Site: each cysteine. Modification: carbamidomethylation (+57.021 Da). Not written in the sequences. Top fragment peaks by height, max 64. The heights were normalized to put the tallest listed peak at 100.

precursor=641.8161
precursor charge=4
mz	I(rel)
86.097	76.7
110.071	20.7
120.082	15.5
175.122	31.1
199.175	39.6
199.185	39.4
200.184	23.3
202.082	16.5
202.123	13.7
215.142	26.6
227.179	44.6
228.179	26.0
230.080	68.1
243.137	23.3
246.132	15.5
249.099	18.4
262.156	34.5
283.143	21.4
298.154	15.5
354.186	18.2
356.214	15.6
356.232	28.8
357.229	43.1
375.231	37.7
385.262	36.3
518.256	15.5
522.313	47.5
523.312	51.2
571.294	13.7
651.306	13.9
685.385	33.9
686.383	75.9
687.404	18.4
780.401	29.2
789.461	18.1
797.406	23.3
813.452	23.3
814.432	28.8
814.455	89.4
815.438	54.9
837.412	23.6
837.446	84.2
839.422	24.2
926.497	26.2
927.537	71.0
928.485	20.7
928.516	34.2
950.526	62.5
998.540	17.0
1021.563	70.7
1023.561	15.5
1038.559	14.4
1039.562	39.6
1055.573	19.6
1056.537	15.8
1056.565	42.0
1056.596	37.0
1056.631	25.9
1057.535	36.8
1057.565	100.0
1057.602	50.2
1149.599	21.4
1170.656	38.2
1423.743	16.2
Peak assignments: 175.122 y1 +R, 385.262 y3 +PI, 522.313 y4 +H, 780.401 y6 +EE, 837.412 y7 +G, 950.526 y8 +L, 1021.563 y9 +A, 1149.599 y10 +Q, 230.080 b2 +DN, 202.082 a2, 86.097 Imm-L/I, 110.071 Imm-H, 120.082 Imm-F
Best hit: DNINCLFQHCIQALGEEHPIR (90%)
Mods: only the fixed ones
Molecular formula: C109H170N34O34S2
Mass error: +11.4 ppm
Explained intensity: 24%
Organism: Homo sapiens
Measured neutral mass: 2563.235 Da
Residues the ladder does not order: D1-N2, I3-I11, P19-I20

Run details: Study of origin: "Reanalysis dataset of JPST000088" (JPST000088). Origin (species): Homo sapiens. The enzyme used for digestion was trypsin. For these measurements the instrument was TripleTOF 5600.